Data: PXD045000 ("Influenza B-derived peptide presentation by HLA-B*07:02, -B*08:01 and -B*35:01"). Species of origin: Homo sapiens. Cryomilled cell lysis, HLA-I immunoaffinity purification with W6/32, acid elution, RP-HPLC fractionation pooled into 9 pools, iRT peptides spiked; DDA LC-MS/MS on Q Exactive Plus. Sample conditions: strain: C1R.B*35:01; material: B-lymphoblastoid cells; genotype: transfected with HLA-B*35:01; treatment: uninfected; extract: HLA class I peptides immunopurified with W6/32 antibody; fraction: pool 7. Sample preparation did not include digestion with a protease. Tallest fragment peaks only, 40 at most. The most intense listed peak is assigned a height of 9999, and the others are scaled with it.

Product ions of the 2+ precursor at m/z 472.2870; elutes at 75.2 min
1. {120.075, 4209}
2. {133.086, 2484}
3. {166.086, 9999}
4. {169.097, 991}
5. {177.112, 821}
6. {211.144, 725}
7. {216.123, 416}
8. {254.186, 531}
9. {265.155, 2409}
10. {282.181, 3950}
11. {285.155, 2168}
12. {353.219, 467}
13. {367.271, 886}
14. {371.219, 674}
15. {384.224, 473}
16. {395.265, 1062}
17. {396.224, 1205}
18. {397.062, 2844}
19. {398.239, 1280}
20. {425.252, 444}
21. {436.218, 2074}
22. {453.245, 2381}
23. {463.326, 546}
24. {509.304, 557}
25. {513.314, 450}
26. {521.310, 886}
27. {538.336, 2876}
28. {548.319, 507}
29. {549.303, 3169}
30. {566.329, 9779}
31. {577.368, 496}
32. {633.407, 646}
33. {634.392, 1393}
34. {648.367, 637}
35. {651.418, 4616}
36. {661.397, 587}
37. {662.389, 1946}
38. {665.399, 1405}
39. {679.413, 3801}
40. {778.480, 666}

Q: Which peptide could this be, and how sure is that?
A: LPAINGIVF (confidence 0.99)

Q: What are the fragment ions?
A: 166.086 (y1); 265.155 (y2); 549.303 (y5); 662.389 (y6); 211.144 (b2); 282.181 (b3); 395.265 (b4); 509.304 (b5); 566.329 (b6); 679.413 (b7); 778.480 (b8); 548.319 (b6-H2O); 661.397 (b7-H2O); 254.186 (a3); 367.271 (a4); 538.336 (a6); 651.418 (a7); 169.097 (PA internal); 285.155 (ING internal); 384.224 (NGIV internal); 396.224 (PAIN internal); 398.239 (INGI internal); 453.245 (PAING internal)

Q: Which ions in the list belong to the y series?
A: y1, y2, y5 and y6.

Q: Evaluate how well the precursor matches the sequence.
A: Error +5.9 ppm vs. calculated m/z 472.2842.

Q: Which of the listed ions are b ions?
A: b2, b3, b4, b5, b6, b7 and b8.